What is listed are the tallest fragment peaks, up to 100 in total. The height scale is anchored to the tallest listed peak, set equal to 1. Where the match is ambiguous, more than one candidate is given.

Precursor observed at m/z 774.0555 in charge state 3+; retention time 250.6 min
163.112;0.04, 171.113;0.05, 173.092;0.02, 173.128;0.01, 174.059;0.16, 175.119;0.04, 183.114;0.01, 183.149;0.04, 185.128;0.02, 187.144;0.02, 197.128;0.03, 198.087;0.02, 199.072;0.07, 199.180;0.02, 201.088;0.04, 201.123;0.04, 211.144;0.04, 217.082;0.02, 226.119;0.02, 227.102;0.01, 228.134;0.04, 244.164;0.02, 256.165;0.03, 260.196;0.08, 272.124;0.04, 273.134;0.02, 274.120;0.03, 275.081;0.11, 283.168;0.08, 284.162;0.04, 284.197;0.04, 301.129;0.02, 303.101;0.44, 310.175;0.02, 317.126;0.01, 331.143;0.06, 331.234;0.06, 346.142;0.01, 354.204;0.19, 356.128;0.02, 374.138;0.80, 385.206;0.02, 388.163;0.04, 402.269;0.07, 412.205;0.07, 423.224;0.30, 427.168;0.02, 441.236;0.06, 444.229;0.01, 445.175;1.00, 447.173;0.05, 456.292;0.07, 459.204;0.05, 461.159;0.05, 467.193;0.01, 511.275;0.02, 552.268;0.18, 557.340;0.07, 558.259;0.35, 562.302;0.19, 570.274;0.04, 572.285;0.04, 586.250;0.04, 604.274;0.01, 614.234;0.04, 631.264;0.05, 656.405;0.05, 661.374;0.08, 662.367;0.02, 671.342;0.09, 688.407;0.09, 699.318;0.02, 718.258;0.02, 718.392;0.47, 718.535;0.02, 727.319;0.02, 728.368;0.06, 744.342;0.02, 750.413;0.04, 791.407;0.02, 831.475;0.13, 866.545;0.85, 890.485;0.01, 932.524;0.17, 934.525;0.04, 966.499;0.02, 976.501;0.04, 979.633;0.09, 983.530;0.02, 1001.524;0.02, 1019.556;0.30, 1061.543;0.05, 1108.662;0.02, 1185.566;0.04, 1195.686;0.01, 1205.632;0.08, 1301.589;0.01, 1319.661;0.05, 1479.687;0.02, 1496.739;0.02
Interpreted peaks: 171.113 is LG internal, 173.092 is EA-CO internal, 174.059 is b1, 185.128 is AL internal, 201.088 is EA internal, 256.165 is AAL internal, 260.196 is y2, 272.124 is EAA internal, 273.134 is NW-CO internal, 274.120 is LC(+57.02) internal, 275.081 is C(+57.02)N internal, 284.197 is LLG internal, 301.129 is NW internal, 303.101 is b2, 317.126 is GVC(+57.02) internal, 331.143 is GLC(+57.02) internal, 331.234 is y3, 346.142 is a3, 356.128 is b3-H2O, 374.138 is b3, 385.206 is EAAL internal, 388.163 is LC(+57.02)N internal, 402.269 is y4, 427.168 is b4-H2O, 444.229 is LGLC(+57.02) internal, 445.175 is b4, 461.159 is C(+57.02)NW internal, 558.259 is b5, 562.302 is y5, 661.374 is y6, 671.342 is b6, 718.392 is y7, 728.368 is b7, 831.475 is y8, 932.524 is y9, 1019.556 is y10, 1205.632 is y11
Sequence: (+42.01)-MEAALLGLC(+57.02)NWSTLGVC(+57.02)AALK [0.99]
PTMs: acetylation on the N-terminus, carbamidomethylation on C9 and carbamidomethylation on C17; Calculated monoisotopic mass: 2319.1425 Da; Intensity explained: 60%; Bonds covered: 17 of 20; Measured neutral mass: 2319.145 Da; Order not shown by the fragments: L8-N10, L20-K21

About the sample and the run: Source organism: Homo sapiens. The sample: material: cell line; strain: OVKATE. Cleavage enzyme: trypsin. Fragmentation type: HCD.